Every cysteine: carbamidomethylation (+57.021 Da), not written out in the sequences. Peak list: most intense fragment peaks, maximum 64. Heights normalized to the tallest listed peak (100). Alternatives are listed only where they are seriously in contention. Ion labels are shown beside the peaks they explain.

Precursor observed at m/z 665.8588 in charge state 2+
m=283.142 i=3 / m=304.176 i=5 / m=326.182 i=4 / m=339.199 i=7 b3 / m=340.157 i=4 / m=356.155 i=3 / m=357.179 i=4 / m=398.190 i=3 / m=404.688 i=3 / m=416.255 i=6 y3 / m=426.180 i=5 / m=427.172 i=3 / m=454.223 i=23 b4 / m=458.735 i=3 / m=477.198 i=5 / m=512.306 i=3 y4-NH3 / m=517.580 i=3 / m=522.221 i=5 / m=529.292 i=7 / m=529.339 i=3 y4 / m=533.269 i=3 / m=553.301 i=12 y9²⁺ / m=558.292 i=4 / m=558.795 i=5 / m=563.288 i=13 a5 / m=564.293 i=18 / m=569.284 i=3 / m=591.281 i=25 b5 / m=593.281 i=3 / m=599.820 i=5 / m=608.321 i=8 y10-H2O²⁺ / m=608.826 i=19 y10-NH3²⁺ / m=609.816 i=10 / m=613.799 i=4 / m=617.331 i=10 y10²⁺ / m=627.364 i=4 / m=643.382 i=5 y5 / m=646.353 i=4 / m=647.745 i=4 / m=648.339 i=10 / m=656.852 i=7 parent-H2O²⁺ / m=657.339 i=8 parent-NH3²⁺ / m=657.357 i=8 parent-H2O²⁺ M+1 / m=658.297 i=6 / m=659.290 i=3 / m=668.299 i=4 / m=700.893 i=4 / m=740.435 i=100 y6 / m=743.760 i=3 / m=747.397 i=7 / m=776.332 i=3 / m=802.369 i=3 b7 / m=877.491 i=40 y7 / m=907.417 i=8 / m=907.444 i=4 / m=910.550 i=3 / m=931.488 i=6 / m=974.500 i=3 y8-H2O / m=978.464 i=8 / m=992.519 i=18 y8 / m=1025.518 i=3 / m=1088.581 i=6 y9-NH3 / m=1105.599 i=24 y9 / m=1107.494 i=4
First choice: PQLDHPNLIQR
Estimated confidence: very strong
Modifications: none | Chemical formula: C58H95N19O17 | Precursor mass error: -9.2 ppm | Explained intensity: 63% | Bond coverage: 8 of 10 | Neutral mass: 1329.703 Da | Order taken from the database: I9-R11

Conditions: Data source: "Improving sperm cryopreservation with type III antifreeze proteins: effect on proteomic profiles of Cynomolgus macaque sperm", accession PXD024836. Experimental condition: organism: Macaca fascicularis; material: sperm. The peptides result from digestion with trypsin. The instrument was timsTOF Pro.